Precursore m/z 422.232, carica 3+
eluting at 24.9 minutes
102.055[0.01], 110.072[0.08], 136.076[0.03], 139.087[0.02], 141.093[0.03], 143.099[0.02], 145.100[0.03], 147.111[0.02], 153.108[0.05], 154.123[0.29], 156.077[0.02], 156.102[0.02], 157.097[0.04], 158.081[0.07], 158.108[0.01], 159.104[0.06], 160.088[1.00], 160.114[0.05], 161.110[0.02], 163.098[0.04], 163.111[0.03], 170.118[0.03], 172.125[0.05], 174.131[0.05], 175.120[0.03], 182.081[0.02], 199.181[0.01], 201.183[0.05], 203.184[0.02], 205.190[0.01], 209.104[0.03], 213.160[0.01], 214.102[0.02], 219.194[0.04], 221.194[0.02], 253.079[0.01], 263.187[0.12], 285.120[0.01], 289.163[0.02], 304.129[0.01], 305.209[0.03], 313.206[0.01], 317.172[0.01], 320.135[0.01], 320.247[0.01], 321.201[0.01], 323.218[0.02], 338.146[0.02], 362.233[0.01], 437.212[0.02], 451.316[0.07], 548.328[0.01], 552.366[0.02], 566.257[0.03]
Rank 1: HAEVEFTK(itraq8) [0.85]; none of these [0.15]
Modified residues: an iTRAQ 8-plex tag on K8
Intensity explained: 11%
Bond coverage: 6 of 7
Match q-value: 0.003
From protein: Putative poly(A) polymerase (C7M84_000331, A0A423TWW1)
Residues the ladder does not order: H1-A2
Peak annotations: y1 451.316, y2 552.366, b2 209.104, b3 338.146, b4 437.212, b5 566.257, b3-H2O 320.135, immonium E 102.055, immonium H 110.072

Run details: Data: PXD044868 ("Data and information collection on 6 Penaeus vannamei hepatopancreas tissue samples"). Origin (species): Penaeus vannamei. Sample conditions: material: hepatopancreas; treatment: white spot syndrome virus infection; time: 12 h post infection. Enzyme: trypsin. Which instrument? Q Exactive HF.